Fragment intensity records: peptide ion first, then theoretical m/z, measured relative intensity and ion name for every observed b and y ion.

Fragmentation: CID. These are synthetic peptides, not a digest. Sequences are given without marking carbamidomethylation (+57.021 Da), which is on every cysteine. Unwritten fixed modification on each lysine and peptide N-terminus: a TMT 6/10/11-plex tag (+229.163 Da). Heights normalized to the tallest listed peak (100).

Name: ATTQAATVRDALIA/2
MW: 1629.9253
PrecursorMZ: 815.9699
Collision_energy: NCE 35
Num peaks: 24
301.207 6 b1
402.255 4 b2
503.303 3 b3
565.330 9 b9++
615.346 1 y12++
622.843 60 b10++
631.361 10 b4
658.388 29 y6
665.870 1 y13++
702.398 12 b5
714.904 92 b12++
757.457 21 y7
771.446 100 b13++
773.435 12 b6
858.504 6 y8
874.483 7 b7
929.541 9 y9
973.552 4 b8
1000.579 9 y10
1128.637 6 y11
1129.653 4 b9
1229.685 6 y12
1330.733 10 y13
1428.801 2 b12

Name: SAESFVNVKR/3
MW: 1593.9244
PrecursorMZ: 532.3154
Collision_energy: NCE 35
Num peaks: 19
175.119 15 y1
316.226 5 y3++
317.202 7 b1
373.248 3 y4++
388.239 5 b2
422.782 7 y5++
496.316 7 y6++
517.282 41 b3
539.832 31 y7++
604.314 25 b4
631.445 3 y3
639.872 23 y9++
710.914 100 b9++
745.488 5 y4
751.382 36 b5
844.557 2 y5
850.451 10 b6
964.494 7 b7
1063.562 2 b8

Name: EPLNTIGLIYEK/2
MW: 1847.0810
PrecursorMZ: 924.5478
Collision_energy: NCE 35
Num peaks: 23
359.213 59 b1
376.276 30 y1
456.266 5 b2
505.318 17 y2
569.350 11 b3
668.382 74 y3
683.393 19 b4
745.445 15 y11++
781.466 44 y4
784.440 23 b5
894.550 14 y5
897.524 31 b6
951.571 84 y6
954.546 15 b7
1064.655 27 y7
1067.630 30 b8
1165.703 20 y8
1180.714 29 b9
1279.746 17 y9
1343.777 11 b10
1392.830 3 y10
1472.820 24 b11
1489.883 100 y11

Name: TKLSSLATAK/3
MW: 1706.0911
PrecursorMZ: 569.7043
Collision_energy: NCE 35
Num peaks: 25
188.642 1 y1++
331.218 10 b1
344.742 13 b2++
376.276 26 y1
401.284 18 b3++
444.800 37 b4++
447.313 33 y2
453.777 1 y7++
488.316 86 b5++
544.858 84 b6++
548.361 100 y3
580.376 59 b7++
619.398 51 y4
630.900 43 b8++
666.419 13 b9++
688.476 10 b2
732.482 15 y5
801.560 5 b3
819.514 14 y6
888.592 3 b4
906.546 11 y7
975.624 3 b5
1019.630 3 y8
1088.708 2 b6
1159.745 3 b7

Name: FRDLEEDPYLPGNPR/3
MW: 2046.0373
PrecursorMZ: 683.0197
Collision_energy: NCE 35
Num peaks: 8
540.289 10 y5
567.785 100 b7++
616.311 2 b8++
653.373 2 y6
697.843 3 b9++
754.385 4 b10++
913.489 33 y8
1134.563 1 b7

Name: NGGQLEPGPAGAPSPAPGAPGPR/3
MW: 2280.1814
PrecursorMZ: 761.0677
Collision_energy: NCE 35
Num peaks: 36
326.182 5 y7++
344.213 2 b1
401.235 1 b2
410.227 13 y9++
426.246 11 y4
453.743 1 y10++
458.256 1 b3
497.283 2 y5
502.270 68 y11++
537.788 5 y12++
554.305 2 y6
566.299 18 y13++
586.315 9 b4
601.817 1 y14++
650.344 8 y15++
651.357 28 y7
678.855 2 y16++
699.399 15 b5
722.394 6 y8
727.381 100 y17++
791.902 4 y18++
819.447 16 y9
828.441 93 b6
848.444 3 y19++
906.479 4 y10
912.474 2 y20++
925.494 3 b7
940.984 1 y21++
969.495 1 y22++
982.516 8 b8
1003.532 89 y11
1074.569 3 y12
1131.591 5 y13
1150.605 4 b10
1207.627 2 b11
1278.664 31 b12

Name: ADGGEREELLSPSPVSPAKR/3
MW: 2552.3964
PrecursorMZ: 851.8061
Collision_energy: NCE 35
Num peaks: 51
301.207 12 b1
302.211 2 y3++
350.737 2 y4++
394.253 6 y5++
408.214 4 b6++
416.234 36 b2
472.735 8 b7++
473.256 8 b3
492.314 34 y7++
530.277 8 b4
532.377 6 y2
535.830 6 y8++
537.257 26 b8++
584.356 52 y9++
593.799 18 b9++
603.414 4 y3
627.872 30 y10++
650.341 34 b10++
659.320 26 b5
684.414 24 y11++
693.857 60 b11++
700.467 14 y4
740.956 16 y12++
742.383 12 b12++
785.899 54 b13++
787.499 76 y5
805.477 14 y13++
815.421 38 b6
834.426 22 b14++
869.999 12 y14++
883.960 12 b15++
886.567 6 y6
927.476 14 b16++
944.464 4 b7
948.049 32 y15++
976.002 4 b17++
983.620 38 y7
1011.521 8 b18++
1012.570 6 y16++
1069.592 100 y18++
1070.652 30 y8
1073.506 6 b8
1127.105 12 y19++
1167.705 46 y9
1186.590 4 b9
1190.150 52 b19++
1254.737 10 y10
1299.674 8 b10
1367.821 2 y11
1386.706 10 b11
1480.905 6 y12

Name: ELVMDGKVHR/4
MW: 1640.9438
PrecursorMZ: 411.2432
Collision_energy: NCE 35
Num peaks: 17
175.119 3 y1
275.847 16 y5+++
312.178 3 y2
314.189 7 y6+++
357.869 47 y7+++
359.213 3 b1
384.756 3 y4++
390.892 4 y8+++
470.780 91 y6++
472.297 48 b2
489.951 3 b9+++
536.300 100 y7++
571.365 45 b3
585.834 2 y8++
616.360 3 b7++
702.406 2 b4
817.433 2 b5

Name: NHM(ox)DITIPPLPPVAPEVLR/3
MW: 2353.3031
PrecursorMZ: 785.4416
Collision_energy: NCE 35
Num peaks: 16
372.171 2 b4++
428.713 2 b5++
479.237 3 b6++
489.293 9 y9++
535.779 4 b7++
584.305 2 b8++
642.887 100 y12++
689.374 5 b10++
699.429 1 y13++
737.900 1 b11++
880.525 1 y8
977.578 8 y9
1070.550 27 b7
1187.715 2 y11
1284.767 6 y12
1377.740 1 b10